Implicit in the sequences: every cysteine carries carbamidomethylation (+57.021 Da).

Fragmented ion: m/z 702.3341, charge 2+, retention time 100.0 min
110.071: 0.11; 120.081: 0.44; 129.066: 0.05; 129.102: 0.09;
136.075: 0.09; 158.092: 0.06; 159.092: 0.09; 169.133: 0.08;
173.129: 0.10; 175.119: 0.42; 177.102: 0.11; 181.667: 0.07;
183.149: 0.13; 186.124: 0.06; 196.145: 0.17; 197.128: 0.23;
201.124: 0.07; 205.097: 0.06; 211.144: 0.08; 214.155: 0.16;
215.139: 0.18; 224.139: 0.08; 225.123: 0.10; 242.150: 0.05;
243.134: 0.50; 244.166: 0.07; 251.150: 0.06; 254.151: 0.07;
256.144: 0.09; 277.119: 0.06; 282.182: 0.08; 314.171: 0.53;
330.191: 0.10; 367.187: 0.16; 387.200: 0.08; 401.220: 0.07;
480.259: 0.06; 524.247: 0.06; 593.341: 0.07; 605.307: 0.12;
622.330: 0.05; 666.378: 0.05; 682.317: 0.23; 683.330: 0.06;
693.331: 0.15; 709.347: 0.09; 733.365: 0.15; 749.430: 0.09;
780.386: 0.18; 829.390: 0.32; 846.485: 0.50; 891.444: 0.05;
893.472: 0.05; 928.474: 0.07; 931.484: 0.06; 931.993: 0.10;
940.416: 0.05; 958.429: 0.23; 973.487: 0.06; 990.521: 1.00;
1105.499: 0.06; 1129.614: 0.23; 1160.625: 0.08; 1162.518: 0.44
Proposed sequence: QLGFEFGTFSDR
ID confidence: confident
Mods: none | Monoisotopic mass: 1402.6517 Da | Mass error: +1.4 ppm | Share of listed intensity explained: 30% | Cleavages seen: 7 of 11 | Taxon: Mycobacterium tuberculosis | Observed mass: 1402.654 Da | Order not fixed by the main ion series: Q1-L2, G7-T8, F9-D11
Annotated peaks: 120.08 is Imm-F; 158.09 is y1-NH3+; 175.12 is y1+; 214.16 is a2+; 224.14 is b2-H2O+; 225.12 is b2-NH3+; 242.15 is b2+; 524.25 is y4+; 682.32 is y6+; 693.33 is precursor-H2O++; 829.39 is y7+; 940.42 is y8-H2O+; 958.43 is y8+; 1105.50 is y9+; 1162.52 is y10+
Probable co-eluting peptide: IEAVPIAGFAQMR (2+, m/z 701.88): 243.13 is b2+; 314.17 is b3+; 709.35 is y6+; 780.39 is y7+; 893.47 is y8+; 990.52 is y9+; 1160.63 is y11+

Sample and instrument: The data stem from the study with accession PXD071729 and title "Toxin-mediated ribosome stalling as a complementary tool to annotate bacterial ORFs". The sample derives from Mycobacterium tuberculosis H37Rv. The proteins had been digested by trypsin. Instrument for these spectra: Orbitrap Eclipse.